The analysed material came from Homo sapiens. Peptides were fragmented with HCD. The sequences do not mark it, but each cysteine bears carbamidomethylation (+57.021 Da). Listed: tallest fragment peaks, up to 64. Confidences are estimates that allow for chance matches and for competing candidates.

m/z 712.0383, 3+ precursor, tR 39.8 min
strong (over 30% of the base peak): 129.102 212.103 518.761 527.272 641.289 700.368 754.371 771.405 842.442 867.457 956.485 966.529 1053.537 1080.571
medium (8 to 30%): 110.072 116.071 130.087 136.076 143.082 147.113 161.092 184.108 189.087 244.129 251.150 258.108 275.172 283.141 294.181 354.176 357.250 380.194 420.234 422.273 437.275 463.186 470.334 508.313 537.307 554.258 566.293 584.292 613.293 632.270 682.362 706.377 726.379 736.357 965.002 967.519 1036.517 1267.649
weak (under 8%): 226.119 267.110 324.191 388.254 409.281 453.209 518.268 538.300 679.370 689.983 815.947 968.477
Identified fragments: 147.113 is y1 +K, 294.181 is y2 +F, 422.273 is y3 +K, 537.307 is y4 +D, 700.368 is y5 +Y, 771.405 is y6 +A, 842.442 is y7 +A, 956.485 is y8 +N, 1053.537 is y9 +P, 527.272 is y9^2, 584.292 is y10^2 +N, 189.087 is b2 +ST, 641.289 is b6, 754.371 is b7 +I, 867.457 is b8 +I, 966.529 is b9 +V, 1080.571 is b10 +N, 129.102 is y1-H2O, 130.087 is y1-NH3, 682.362 is y5-H2O, 1036.517 is y9-NH3, 518.268 is y9-H2O^2, 518.761 is y9-NH3^2, 258.108 is b3-H2O, 736.357 is b7-H2O, 161.092 is a2, 613.293 is a6, 726.379 is a7, 143.082 is internal AA, 184.108 is internal NP-CO, 212.103 is internal NP, 244.129 is internal DK, 251.150 is internal HI, 267.110 is internal EH, 283.141 is internal PNA, 354.176 is internal PNAA, 380.194 is internal EHI, 453.209 is internal SVEH, 554.258 is internal YDKF, 632.270 is internal PNAAYD, 110.072 is imm. H, 136.076 is imm. Y
Possible identities:
- STSVEHIIVNPNAAYDKFK as its M+1 isotope	probable, 90%
Theoretical neutral mass: 2132.0902 Da; Matched intensity: 82%; Bond coverage: 14 of 18; Source protein: Dynactin subunit 2 (DCTN2, Q13561); Location: 40-58; Measured neutral mass: 2133.093 Da (M+1 peak); Order taken from the database: S1-T2, S3-H6